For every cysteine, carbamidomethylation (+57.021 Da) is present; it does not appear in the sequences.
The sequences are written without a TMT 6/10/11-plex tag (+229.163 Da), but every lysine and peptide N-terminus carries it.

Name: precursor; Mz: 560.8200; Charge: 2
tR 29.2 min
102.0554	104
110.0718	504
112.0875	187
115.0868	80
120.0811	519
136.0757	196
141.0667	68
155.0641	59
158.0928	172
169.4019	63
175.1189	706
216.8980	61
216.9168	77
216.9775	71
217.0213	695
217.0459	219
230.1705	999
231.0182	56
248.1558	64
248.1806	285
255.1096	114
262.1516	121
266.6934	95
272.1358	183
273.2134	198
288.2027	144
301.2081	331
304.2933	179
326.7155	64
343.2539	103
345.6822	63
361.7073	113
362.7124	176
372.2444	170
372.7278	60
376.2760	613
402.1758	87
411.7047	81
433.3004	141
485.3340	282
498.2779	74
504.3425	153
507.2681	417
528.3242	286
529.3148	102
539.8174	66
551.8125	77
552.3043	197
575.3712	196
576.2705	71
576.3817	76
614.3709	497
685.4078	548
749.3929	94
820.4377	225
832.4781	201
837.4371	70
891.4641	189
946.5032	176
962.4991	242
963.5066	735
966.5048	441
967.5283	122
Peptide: AAIEAFNR, confident
Calculated mass: 1119.6239 Da
Precursor error: +1.3 ppm
Bonds covered: 7 of 7
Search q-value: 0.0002
From protein: Signal recognition particle subunit SRP68 (Srp68, A0A8I6G2B2)
Labelled peaks:
102.0554	104 [imm E]
110.0718	504 [unknown]
112.0875	187 [imm R-NH3]
115.0868	80 [unknown]
120.0811	519 [imm F]
136.0757	196 [unknown]
141.0667	68 [unknown]
155.0641	59 [unknown]
158.0928	172 [y1-NH3+]
169.4019	63 [unknown]
175.1189	706 [y1+]
216.8980	61 [unknown]
216.9168	77 [unknown]
216.9775	71 [unknown]
217.0213	695 [unknown]
217.0459	219 [unknown]
230.1705	999 [whole tag]
231.0182	56 [unknown]
248.1558	64 [unknown]
248.1806	285 [unknown]
255.1096	114 [unknown]
262.1516	121 [unknown]
266.6934	95 [unknown]
272.1358	183 [y2-NH3+]
273.2134	198 [a1+]
288.2027	144 [unknown]
301.2081	331 [b1+]
304.2933	179 [unknown]
326.7155	64 [unknown]
343.2539	103 [unknown]
345.6822	63 [unknown]
361.7073	113 [unknown]
362.7124	176 [unknown]
372.2444	170 [b2+]
372.7278	60 [unknown]
376.2760	613 [unknown]
402.1758	87 [unknown]
411.7047	81 [unknown]
433.3004	141 [unknown]
485.3340	282 [b3+]
498.2779	74 [unknown]
504.3425	153 [unknown]
507.2681	417 [y4+]
528.3242	286 [unknown]
529.3148	102 [unknown]
539.8174	66 [unknown]
551.8125	77 [precursor-H2O++]
552.3043	197 [precursor-NH3++]
575.3712	196 [unknown]
576.2705	71 [unknown]
576.3817	76 [unknown]
614.3709	497 [b4+]
685.4078	548 [b5+]
749.3929	94 [y6+]
820.4377	225 [y7+]
832.4781	201 [b6+]
837.4371	70 [unknown]
891.4641	189 [unknown]
946.5032	176 [unknown]
962.4991	242 [unknown]
963.5066	735 [unknown]
966.5048	441 [unknown]
967.5283	122 [unknown]

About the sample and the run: Organism of origin: Rattus norvegicus. Sample details: material: adenohypophysis; multiplexed conditions: negative control and GnRH (gonadorelin) treated. Proteolysis was carried out with trypsin. Instrument: Q Exactive HF (fragmentation by HCD).